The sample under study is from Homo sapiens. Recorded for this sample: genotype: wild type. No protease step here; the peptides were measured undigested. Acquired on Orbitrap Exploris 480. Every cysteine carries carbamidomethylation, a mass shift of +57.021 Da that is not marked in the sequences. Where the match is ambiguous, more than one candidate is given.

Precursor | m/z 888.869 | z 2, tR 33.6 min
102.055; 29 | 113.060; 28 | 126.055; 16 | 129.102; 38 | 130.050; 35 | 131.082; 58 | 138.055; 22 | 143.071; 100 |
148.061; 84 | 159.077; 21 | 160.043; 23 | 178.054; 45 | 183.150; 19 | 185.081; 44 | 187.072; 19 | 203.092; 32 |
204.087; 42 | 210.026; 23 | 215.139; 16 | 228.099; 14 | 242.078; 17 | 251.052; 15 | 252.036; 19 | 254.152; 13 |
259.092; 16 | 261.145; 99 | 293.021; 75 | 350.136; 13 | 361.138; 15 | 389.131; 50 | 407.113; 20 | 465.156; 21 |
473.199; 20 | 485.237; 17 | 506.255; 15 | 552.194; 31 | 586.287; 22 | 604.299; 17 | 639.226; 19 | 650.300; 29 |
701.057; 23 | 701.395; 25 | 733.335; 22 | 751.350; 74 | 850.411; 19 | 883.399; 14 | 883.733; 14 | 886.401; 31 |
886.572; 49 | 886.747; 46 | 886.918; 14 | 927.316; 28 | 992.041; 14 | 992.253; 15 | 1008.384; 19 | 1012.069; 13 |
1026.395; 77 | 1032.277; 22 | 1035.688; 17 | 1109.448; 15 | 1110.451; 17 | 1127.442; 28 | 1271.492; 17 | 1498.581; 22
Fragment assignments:
- 148.061: y1 +E
- 261.145: y2 +L
- 650.300: y7
- 751.350: y8 +T
- 850.411: y9 +V
- 389.131: b4
- 552.194: b5 +Y
- 639.226: b6 +S
- 927.316: b8 +CQ
- 1026.395: b9 +V
- 1127.442: b10 +T
- 1271.492: b12 +GS
- 130.050: y1-18
- 733.335: y8-18
- 242.078: b3-18
- 1008.384: b9-18
- 1498.581: b15-18
- 361.138: a4
- 350.136: int(GEY)
- 102.055: immonium E
Call: DSGEYSCQVTGSSGTLE
Match confidence: 99%
Runners-up: nothing close
Molecular formula: C70H109N19O33S | Monoisotopic mass: 1775.7156 Da | Matched intensity: 39% | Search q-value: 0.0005 | Source protein: Basement membrane-specific heparan sulfate proteoglycan core protein (HSPG2, P98160) | Position in protein: 2887-2903 | Species: Homo sapiens | Order not shown by the fragments: D1-E4, C7-Q8, G11-S12, S13-T15